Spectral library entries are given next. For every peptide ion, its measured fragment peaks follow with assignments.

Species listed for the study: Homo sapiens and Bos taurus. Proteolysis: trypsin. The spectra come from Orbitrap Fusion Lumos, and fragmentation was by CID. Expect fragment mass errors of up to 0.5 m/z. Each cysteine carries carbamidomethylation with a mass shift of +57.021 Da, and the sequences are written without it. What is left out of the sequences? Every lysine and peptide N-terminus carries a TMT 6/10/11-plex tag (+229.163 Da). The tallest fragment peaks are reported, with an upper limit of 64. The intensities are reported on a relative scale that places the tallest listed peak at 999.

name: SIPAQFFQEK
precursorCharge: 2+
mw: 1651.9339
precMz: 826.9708
m_z: [289.2, 299.2, 317.2, 376.3, 402.4, 412.3, 430.3, 473.3, 505.3, 598.4, 612.3, 633.4, 669.0, 669.4, 710.4, 726.4, 740.8, 748.9, 749.4, 763.5, 773.5, 780.5, 781.5, 787.5, 805.0, 805.4, 807.0, 809.8, 815.1, 815.7, 817.9, 818.5, 851.6, 861.9, 863.4, 866.4, 873.5, 890.6, 904.2, 918.7, 926.5, 927.5, 928.5, 939.0, 962.1, 1020.5, 1038.6, 1044.1, 1050.1, 1055.6, 1126.5, 1148.6, 1206.6, 1223.7, 1224.6, 1225.5, 1277.6, 1278.7, 1336.6, 1423.7, 1495.8, 1496.7, 1497.8, 1498.8]
i: [44, 36, 201, 113, 103, 62, 364, 35, 69, 45, 36, 59, 35, 45, 57, 78, 34, 39, 41, 51, 43, 160, 43, 48, 48, 34, 35, 68, 42, 35, 58, 70, 39, 39, 43, 52, 88, 63, 35, 46, 34, 144, 51, 35, 37, 64, 40, 39, 44, 63, 41, 53, 36, 999, 442, 163, 100, 50, 55, 50, 91, 85, 103, 88]
label: ["a1", null, "b1", "y1", "a2", "b2-H2O", "b2", null, "y2", "b4", null, "y3", "y9++", null, null, "b5", null, null, null, "y4-NH3", null, "y4", "y4 iso1", null, null, null, null, null, null, null, "precursor-H2O++", null, null, null, null, null, "b6", null, null, null, null, "y5", "y5 iso1", null, null, "b7", "y6-NH3", null, null, "y6", "y7", "b8", "y8-NH3", "y8", "y8 iso1", null, "b9", "b9 iso1", null, null, null, null, null, null]
Confidence: 99%

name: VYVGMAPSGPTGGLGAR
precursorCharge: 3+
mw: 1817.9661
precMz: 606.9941
m_z: [257.2, 297.2, 364.8, 376.3, 384.7, 390.1, 425.8, 426.3, 432.8, 474.4, 476.2, 476.8, 477.2, 485.3, 485.8, 486.2, 486.8, 499.8, 510.8, 513.3, 520.8, 521.3, 530.4, 537.3, 537.7, 538.2, 546.3, 546.7, 569.3, 578.3, 586.5, 594.8, 595.9, 601.0, 601.4, 627.3, 648.4, 663.3, 664.8, 702.9, 721.8, 722.3, 728.4, 729.3, 730.3, 764.8, 773.4, 774.0, 779.4, 780.4, 785.4, 786.5, 823.4, 850.5, 851.5, 852.5, 872.4, 873.4, 951.5, 969.5, 970.5, 1033.5, 1091.5, 1191.6]
i: [97, 73, 155, 143, 68, 55, 316, 197, 63, 122, 223, 287, 56, 999, 604, 62, 63, 48, 55, 99, 100, 108, 86, 351, 218, 95, 98, 55, 64, 92, 72, 102, 94, 175, 380, 53, 129, 64, 71, 52, 108, 72, 382, 199, 82, 52, 63, 65, 309, 85, 126, 59, 69, 781, 467, 168, 60, 75, 59, 420, 98, 55, 75, 47]
label: [null, null, "y8++", null, null, null, "b6++", null, null, "b2-H2O or b7++", "y11-H2O++", null, null, "y11++", null, null, null, null, null, "y6-NH3", "y12++", null, "y6", "b9-H2O++", null, null, "b9++", null, null, null, null, "b10++", null, "precursor-H2O+++", null, null, "b4", null, null, null, null, null, "y8", "y8 iso1", null, null, null, null, "b5", "b5 iso1", "y9", "y9 iso1", null, "b6", "b6 iso1", null, "y10", null, "y11-H2O", "y11", "y11 iso1", null, "b9", null]
Confidence: 99%